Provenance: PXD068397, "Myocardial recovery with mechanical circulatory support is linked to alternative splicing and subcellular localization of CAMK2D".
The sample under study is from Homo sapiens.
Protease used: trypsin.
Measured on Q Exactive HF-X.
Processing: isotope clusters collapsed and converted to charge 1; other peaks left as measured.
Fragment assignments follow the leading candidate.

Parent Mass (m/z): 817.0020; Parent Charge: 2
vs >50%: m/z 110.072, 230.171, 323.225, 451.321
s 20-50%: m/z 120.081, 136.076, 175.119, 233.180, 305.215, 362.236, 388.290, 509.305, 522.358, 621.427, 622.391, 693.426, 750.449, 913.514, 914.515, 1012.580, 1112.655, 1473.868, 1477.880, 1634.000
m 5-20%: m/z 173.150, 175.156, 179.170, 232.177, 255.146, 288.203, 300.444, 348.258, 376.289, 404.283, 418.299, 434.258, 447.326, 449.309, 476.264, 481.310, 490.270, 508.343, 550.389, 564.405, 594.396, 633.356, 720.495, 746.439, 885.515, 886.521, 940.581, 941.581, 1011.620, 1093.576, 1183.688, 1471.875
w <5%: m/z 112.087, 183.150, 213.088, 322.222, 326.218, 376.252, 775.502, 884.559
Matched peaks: 451.321 y1; 522.358 y2; 621.427 y3; 720.495 y4; 940.581 y6; 1011.620 y7; 362.236 b1; 509.305 b2; 622.391 b3; 693.426 b4; 750.449 b5; 913.514 b6; 1012.580 b7; 481.310 a2; 594.396 a3; 885.515 a6; 120.081 imm(F); 136.076 imm(Y); 305.215 whole tag
First choice: [TMTpro]-GFLAGYVVAK[TMTpro]
Conf.: 0.99
Calculated mass: 1631.9896 Da
Error: -0.1 ppm
Explained intensity: 46%
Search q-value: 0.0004
Protein: SLC35A4 upstream open reading frame protein (SLC35A4, L0R6Q1)
Protein positions: 50-59
Species: Homo sapiens
Residues the ladder does not order: none